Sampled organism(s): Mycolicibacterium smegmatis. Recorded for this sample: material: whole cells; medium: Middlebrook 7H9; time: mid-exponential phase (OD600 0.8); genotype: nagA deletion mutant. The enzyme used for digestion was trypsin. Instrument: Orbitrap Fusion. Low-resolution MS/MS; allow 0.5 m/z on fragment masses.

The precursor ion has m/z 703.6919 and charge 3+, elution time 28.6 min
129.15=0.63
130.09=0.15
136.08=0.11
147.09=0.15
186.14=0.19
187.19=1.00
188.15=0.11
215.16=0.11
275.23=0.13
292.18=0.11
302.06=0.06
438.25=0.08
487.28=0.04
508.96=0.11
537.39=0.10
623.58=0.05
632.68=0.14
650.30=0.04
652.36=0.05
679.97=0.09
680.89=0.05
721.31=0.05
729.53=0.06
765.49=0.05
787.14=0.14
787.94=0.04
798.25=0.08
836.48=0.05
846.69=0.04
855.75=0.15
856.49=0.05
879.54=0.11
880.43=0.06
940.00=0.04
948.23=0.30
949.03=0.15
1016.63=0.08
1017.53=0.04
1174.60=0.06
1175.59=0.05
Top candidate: TIGKDGEYASAHNLDVYKK
Probability: 99%
Other possibilities: none
Mods: none; Calculated mass: 2108.0538 Da; Precursor error: +0.0 ppm; Explained intensity: 76%; Backbone bonds with an ion: 13 of 18; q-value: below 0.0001; Measured neutral mass: 2108.054 Da; Order taken from the database: T1-I2, G3-K4, G6-Y8, S10-A11
Peak labels:
129.15=0.63 y1-H2O
130.09=0.15 none
136.08=0.11 immonium Y
147.09=0.15 y1
186.14=0.19 none
187.19=1.00 a2
188.15=0.11 none
215.16=0.11 b2
275.23=0.13 y2
292.18=0.11 none
302.06=0.06 none
438.25=0.08 y3
487.28=0.04 a5
508.96=0.11 y8++
537.39=0.10 y4
623.58=0.05 y11++
632.68=0.14 y17+++
650.30=0.04 none
652.36=0.05 y5
679.97=0.09 none
680.89=0.05 none
721.31=0.05 none
729.53=0.06 b14++
765.49=0.05 y6
787.14=0.14 b15++
787.94=0.04 none
798.25=0.08 y14++
836.48=0.05 none
846.69=0.04 none
855.75=0.15 y15++
856.49=0.05 none
879.54=0.11 y7
880.43=0.06 y7 isotope
940.00=0.04 none
948.23=0.30 y17++
949.03=0.15 none
1016.63=0.08 y8
1017.53=0.04 y8 isotope
1174.60=0.06 y10
1175.59=0.05 y10 isotope